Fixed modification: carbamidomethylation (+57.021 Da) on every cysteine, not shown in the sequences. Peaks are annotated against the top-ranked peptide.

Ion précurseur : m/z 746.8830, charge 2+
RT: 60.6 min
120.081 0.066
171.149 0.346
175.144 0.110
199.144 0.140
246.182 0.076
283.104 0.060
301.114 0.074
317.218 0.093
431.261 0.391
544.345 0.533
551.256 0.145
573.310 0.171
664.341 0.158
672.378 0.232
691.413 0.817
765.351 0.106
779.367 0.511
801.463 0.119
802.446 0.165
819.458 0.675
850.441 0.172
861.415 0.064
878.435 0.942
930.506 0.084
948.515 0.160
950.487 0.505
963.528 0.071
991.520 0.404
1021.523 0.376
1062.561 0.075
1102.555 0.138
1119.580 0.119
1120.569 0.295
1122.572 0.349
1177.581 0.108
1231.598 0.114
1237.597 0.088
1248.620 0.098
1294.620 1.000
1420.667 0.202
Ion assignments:
- y_5, 573.310
- y_6 +V, 672.378
- y_8 +MF, 950.487
- y_9 +A, 1021.523
- y_10 +T, 1122.572
- y_11 +D, 1237.597
- y_12 +G, 1294.620
- b_2 +VV, 199.144
- a_2, 171.149
- imm(F), 120.081
Possible identities:
- VVGDTAMFVNGLNR [99%]
Modifications: none
Bonds covered: 7 of 13
Measured neutral mass: 1491.751 Da
Peptide ends: one end was not made by the enzyme

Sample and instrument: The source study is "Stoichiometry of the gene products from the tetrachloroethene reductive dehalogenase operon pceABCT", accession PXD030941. Protease for the digest: trypsin. Spectra from Orbitrap Exploris 480.